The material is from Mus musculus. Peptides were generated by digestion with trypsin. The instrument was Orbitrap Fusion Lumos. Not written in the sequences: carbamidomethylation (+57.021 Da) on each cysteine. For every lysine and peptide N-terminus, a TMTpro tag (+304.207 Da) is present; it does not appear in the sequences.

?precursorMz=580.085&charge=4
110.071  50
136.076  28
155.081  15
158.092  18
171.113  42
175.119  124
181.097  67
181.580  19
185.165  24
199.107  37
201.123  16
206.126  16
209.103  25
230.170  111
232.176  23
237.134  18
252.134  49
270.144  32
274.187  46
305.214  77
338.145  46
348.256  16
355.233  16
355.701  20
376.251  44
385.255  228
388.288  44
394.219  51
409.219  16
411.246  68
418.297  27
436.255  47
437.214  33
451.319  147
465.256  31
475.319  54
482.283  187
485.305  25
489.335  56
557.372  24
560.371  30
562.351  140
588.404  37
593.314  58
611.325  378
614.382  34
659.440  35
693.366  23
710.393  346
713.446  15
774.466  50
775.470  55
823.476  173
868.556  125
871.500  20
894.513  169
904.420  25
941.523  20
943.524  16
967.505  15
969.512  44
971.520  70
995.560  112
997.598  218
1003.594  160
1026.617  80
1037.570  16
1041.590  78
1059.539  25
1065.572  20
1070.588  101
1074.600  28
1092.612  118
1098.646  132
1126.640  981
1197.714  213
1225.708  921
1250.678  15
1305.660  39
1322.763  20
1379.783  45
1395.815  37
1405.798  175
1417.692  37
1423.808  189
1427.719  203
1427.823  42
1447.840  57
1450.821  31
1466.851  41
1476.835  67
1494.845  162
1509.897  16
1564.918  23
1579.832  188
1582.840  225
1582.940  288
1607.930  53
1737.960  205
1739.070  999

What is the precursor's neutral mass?
The expression (m/z − 1.00728) × 4 evaluates to 2316.311 Da.

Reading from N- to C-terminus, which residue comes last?
Arginine [R].

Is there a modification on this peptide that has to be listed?
Nope.

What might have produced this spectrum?
MKEEVPTALVEAHVR
Probability: 99%

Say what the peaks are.
1126.64 b4 | 1225.71 b5 | 611.33 y5 | 710.39 y6 | 997.60 b3 | 1197.71 a5 | 1423.81 b7 | 482.28 y4 | 1405.80 b7-H2O | 823.48 y7 | 894.51 y8 | 1494.85 b8 | 562.35 KE internal | 1098.65 a4 | 868.56 b2 | 175.12 y1 | 1092.61 y10 | 995.56 y9 | 305.21 intact tag | 411.25 y3 | 181.10 PT-H2O internal | 1476.84 b8-H2O | 593.31 y5-H2O | 1607.93 b9 | 394.22 y3-NH3 | 110.07 Imm-H | 252.13 PTA-H2O internal | 436.26 b1 | 274.19 y2 | 338.15 EAH internal | 171.11 PT-CO internal | 1466.85 a8 | 199.11 PT internal | 1395.82 a7 | 437.21 VEAH internal | 270.14 PTA internal | 465.26 y4-NH3 | 1074.60 y10-H2O | 209.10 AH internal | 693.37 y6-NH3 | 1322.76 b6 | 355.70 y6²⁺ | 237.13 HV internal | 158.09 y1-NH3 | 206.13 y3²⁺

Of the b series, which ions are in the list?
b1, b2, b3, b4, b5, b6, b7, b8 and b9.

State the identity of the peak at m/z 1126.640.
Ion: b4. m/z: 1126.640. Corresponds to the first 4 residues (MKEE), charge 1+.